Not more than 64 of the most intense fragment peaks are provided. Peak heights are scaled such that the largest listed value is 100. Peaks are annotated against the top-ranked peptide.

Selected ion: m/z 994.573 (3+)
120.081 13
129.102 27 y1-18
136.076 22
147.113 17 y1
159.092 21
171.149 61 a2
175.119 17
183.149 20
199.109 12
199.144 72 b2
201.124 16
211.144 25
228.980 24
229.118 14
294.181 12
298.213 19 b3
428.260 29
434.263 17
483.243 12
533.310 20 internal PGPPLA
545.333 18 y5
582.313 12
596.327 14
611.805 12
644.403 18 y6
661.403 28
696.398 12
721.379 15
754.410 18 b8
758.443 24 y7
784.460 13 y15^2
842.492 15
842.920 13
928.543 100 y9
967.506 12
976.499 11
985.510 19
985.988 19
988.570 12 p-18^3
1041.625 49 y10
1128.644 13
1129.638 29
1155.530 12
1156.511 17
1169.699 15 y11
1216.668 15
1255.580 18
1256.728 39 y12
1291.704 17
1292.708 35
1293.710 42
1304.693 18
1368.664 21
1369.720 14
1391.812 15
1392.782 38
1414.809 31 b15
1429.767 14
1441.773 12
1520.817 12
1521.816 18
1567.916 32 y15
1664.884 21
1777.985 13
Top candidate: VVVEGGNVKPGPPLAPTLSQLGLNVGE(me)VVK
Estimated probability: 0.35
Not ruled out: another sequence or form (prob. 0.65)

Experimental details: Sample details: organism: Metallosphaera javensis; material: whole cells; treatment: none (host monoculture). The digesting enzyme was trypsin. Mass spectrometer: Orbitrap Exploris 480. Fragmentation method: HCD.